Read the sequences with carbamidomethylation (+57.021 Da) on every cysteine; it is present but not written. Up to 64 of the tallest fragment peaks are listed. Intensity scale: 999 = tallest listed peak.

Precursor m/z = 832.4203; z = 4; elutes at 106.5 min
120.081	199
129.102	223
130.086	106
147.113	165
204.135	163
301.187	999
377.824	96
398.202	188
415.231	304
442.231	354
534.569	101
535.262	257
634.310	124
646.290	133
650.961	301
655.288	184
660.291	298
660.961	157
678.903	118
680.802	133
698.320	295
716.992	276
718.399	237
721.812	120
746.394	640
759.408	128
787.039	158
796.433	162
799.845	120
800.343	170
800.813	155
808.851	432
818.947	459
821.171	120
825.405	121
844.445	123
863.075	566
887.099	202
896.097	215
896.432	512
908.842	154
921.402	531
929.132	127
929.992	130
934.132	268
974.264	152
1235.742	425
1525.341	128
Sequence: [Carbamyl]-RGAAAYIHADCENGSPQHLGPLLDVLLNPGK [50%]
Observed mass: 3325.652 Da
Explained peaks: y1-H2O = 129.102; y1-NH3 = 130.086; y1 = 147.113; y2 = 204.135; y3 = 301.187; y4-NH3 = 398.202; y4 = 415.231; b8++ = 442.231; b10++ = 535.262; b18+++ = 660.291; b20+++ = 716.992; a7 = 718.399; b7 = 746.394; b22+++ = 787.039; b15-H2O++ = 799.845; b15-H2O++ M+1 = 800.343; b15++ = 808.851; b24+++ = 863.075; b25+++ = 896.097; b25+++ M+1 = 896.432; b17++ = 921.402; y12 = 1235.742

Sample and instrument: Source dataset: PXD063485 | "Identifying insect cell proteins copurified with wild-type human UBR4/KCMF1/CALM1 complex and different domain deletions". The sample originates from Trichoplusia ni. Conditions of this sample: strain: High Five cells; material: purified recombinant human UBR4/KCMF1/CALM1 complex with copurified insect proteins; extract: HisTrap affinity and size-exclusion purification. Digest: trypsin. Tandem mass spectra were obtained on Orbitrap Exploris 480 by means of HCD fragmentation.